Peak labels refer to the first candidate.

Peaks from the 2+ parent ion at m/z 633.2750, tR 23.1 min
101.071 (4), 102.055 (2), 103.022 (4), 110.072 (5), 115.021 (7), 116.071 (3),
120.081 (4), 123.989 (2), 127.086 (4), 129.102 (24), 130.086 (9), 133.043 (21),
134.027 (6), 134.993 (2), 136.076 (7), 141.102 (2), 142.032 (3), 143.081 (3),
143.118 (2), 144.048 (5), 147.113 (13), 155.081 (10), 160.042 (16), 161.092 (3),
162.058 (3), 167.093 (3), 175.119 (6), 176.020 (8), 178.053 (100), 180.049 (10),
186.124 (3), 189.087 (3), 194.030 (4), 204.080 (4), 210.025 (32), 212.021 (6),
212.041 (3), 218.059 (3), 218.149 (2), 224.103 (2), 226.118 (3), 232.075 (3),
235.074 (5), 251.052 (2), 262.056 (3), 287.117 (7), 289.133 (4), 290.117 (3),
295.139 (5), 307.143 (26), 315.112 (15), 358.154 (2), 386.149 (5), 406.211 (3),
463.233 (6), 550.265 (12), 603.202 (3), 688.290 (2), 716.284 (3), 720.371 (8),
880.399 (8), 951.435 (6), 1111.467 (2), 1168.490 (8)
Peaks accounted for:
147.113 → y_1+ +K
307.143 → y_2+ +C(cam)
406.211 → y_3+ +V
463.233 → y_4+ +G
550.265 → y_5+ +S
720.371 → y_7+ +GI
880.399 → y_8+ +C(cam)
951.435 → y_9+ +A
1111.467 → y_10+ +C(cam)
1168.490 → y_11+ +G
155.081 → b_2+ +PG
315.112 → b_3+ +C(cam)
386.149 → b_4+ +A
603.202 → b_6+ +C(cam)G
716.284 → b_7+ +I
129.102 → y_1-H2O+
130.086 → y_1-NH3+
289.133 → y_2-H2O+
290.117 → y_2-NH3+
127.086 → a_2+
287.117 → a_3+
358.154 → a_4+
688.290 → a_7+
133.043 → imm. C(cam)
Suggested sequence: PGC(cam)AC(cam)GISGVC(cam)K (99%)
Molecular formula: C49H84N16O17S3 | Calculated mass: 1264.5362 Da | Precursor mass error: -0.6 ppm | Intensity explained: 41% | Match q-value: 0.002 | Precursor neutral mass: 1264.535 Da

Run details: Sample: Macrostomum lignano. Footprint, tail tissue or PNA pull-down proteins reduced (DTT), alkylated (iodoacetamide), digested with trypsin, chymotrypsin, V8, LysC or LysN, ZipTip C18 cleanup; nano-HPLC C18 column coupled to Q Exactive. Recorded for this sample: strain: DV1; material: adhesive footprints. Proteolytic enzyme: trypsin. Instrument: Q Exactive (fragmentation by HCD).